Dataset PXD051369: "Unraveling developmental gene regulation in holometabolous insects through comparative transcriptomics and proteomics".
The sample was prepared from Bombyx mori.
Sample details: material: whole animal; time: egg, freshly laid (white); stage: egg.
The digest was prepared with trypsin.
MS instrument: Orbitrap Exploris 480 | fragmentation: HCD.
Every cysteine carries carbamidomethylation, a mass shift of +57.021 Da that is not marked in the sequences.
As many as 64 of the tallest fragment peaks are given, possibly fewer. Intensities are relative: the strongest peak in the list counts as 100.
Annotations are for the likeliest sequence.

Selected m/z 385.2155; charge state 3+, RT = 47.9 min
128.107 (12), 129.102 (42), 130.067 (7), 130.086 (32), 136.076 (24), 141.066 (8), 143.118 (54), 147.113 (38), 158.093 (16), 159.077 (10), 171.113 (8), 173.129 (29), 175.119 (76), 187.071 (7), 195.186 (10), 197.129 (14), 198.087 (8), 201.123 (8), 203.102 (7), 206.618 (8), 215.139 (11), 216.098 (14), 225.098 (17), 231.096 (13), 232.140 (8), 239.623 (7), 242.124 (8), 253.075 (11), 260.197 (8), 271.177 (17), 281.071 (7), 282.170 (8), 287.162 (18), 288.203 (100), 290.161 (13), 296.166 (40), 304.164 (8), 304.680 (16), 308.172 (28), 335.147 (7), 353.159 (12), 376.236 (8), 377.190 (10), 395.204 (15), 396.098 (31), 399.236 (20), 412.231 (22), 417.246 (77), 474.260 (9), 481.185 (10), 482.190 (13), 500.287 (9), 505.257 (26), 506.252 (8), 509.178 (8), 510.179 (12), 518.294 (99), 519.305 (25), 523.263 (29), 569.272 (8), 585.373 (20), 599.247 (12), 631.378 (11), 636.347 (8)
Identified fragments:
175.119 y1 +R
288.203 y2 +I
417.246 y3 +E
518.294 y4 +T
631.378 y5 +L
171.113 b2 +GL
308.172 b3 +H
395.204 b4 +S
523.263 b5 +Q
636.347 b6 +L
158.093 y1-NH3
271.177 y2-NH3
399.236 y3-H2O
500.287 y4-H2O
290.161 b3-H2O
377.190 b4-H2O
505.257 b5-H2O
143.118 a2
197.129 internal LT-H2O
198.087 internal SQ-H2O
203.102 internal TE-CO
215.139 internal LT
216.098 internal SQ
225.098 internal HS
231.096 internal TE
335.147 internal HSQ-H2O
353.159 internal HSQ
Plausible peptides: {"GLHSQLTEIR": 0.99}
Molecular formula: C49H84N16O16
Calculated monoisotopic mass: 1152.6251 Da
Precursor error: -0.4 ppm
Species: Bombyx mori
Measured neutral mass: 1152.625 Da